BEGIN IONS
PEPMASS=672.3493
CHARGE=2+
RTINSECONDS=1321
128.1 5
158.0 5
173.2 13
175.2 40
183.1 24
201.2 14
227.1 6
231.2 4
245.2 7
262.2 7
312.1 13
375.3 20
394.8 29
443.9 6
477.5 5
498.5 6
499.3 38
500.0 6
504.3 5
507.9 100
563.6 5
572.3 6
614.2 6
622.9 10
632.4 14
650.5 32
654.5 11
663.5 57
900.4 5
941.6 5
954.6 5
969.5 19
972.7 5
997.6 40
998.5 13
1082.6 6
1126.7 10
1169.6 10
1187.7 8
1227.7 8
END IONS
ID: SVTSDAAVTLHSR (tentative)
Measured neutral mass: 1342.684 Da
Interpreted peaks: 175.2 [y1+]; 262.2 [y2+]; 969.5 [y9+]; 375.3 [b4+]; 632.4 [b7+]; 1082.6 [b11+]; 1169.6 [b12+]; 245.2 [y2-NH3+]; 614.2 [b7-H2O+]; 663.5 [parent-H2O++]

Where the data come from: The sample was sourced from Mycolicibacterium smegmatis. Protein digestion was performed with trypsin. The experiment used Orbitrap Fusion as its mass spectrometer. Fragment tolerance: 0.5 m/z.